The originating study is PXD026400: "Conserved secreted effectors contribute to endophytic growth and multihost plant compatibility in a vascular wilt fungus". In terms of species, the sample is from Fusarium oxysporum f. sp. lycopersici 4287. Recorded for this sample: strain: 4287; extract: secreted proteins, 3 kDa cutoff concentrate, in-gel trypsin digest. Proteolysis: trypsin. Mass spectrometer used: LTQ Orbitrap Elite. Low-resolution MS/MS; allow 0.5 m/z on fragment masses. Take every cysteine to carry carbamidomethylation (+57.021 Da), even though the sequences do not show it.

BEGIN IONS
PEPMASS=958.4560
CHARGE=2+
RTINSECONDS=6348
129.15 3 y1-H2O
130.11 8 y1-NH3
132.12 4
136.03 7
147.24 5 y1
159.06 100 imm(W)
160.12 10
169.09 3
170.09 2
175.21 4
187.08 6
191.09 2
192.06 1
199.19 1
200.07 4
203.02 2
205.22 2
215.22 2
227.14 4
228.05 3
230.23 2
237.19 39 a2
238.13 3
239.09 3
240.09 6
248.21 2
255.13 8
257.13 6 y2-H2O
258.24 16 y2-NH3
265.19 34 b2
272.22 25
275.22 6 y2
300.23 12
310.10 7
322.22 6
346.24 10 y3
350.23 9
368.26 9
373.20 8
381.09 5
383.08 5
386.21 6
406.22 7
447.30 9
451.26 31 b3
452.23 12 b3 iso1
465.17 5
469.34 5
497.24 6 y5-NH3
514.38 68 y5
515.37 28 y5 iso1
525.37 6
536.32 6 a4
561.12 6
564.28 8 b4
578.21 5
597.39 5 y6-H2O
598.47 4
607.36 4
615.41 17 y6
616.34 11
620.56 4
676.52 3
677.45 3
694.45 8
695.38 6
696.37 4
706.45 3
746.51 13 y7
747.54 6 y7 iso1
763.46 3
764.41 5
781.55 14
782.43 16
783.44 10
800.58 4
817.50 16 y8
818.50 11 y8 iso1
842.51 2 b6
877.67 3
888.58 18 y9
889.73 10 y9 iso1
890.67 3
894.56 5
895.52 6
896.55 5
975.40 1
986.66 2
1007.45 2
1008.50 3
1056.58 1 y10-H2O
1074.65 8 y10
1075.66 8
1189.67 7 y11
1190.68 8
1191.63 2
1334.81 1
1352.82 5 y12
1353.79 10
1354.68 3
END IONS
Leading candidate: TYWIYDWAAMTPAAQK (almost certain)
Molecular formula: C91H126N20O24S
Species: Fusarium oxysporum
Residues the ladder does not order: T1-Y2, P12-A13